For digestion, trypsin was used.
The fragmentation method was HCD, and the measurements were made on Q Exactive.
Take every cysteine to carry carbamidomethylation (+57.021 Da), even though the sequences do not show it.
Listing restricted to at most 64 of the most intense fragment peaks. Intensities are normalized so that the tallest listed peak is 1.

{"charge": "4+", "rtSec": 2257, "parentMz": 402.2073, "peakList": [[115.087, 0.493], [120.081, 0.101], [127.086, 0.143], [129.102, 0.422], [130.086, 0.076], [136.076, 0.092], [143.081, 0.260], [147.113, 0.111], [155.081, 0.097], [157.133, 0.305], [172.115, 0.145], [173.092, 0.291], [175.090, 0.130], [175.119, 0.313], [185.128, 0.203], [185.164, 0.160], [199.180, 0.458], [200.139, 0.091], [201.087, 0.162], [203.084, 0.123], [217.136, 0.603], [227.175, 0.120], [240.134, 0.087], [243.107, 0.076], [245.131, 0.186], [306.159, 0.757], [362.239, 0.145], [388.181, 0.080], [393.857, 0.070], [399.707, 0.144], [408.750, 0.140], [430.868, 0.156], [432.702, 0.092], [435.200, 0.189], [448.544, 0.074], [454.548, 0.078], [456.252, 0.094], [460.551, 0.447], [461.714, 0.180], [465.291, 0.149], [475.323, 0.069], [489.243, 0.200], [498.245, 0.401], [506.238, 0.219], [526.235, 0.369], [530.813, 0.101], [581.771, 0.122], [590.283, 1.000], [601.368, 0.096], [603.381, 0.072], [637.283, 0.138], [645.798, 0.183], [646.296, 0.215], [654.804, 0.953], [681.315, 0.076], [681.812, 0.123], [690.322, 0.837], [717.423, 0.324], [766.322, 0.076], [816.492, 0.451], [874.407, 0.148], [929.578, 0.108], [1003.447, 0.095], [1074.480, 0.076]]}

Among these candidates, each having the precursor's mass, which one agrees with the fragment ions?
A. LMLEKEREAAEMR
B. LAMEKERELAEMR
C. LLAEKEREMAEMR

Choice C, LLAEKEREMAEMR.

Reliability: 0.99
What each peak is: LA-CO internal = 157.133 | AE-CO internal = 173.092 | MA-CO internal = 175.090 | y1 = 175.119 | LA internal = 185.128 | a2 = 199.180 | AE internal = 201.087 | MA internal = 203.084 | b2 = 227.175 | y2 = 306.159 | y9+++ = 393.857 | y3 = 435.200 | y11+++ = 460.551 | y7++ = 461.714 | y12+++ = 498.245 | y4 = 506.238 | y8++ = 526.235 | y9-NH3++ = 581.771 | y9++ = 590.283 | y5 = 637.283 | y10-H2O++ = 645.798 | y10-NH3++ = 646.296 | y10++ = 654.804 | y11-H2O++ = 681.315 | y11-NH3++ = 681.812 | y11++ = 690.322 | y6 = 766.322
Probable co-eluting peptide: AAMIVNQLSKK, 3+, precursor 401.57. Ions: b2 = 143.081 | y1 = 147.113 | y3 = 362.239 | y4 = 475.323 | y5 = 603.381 | y6 = 717.423 | y7 = 816.492 | y8 = 929.578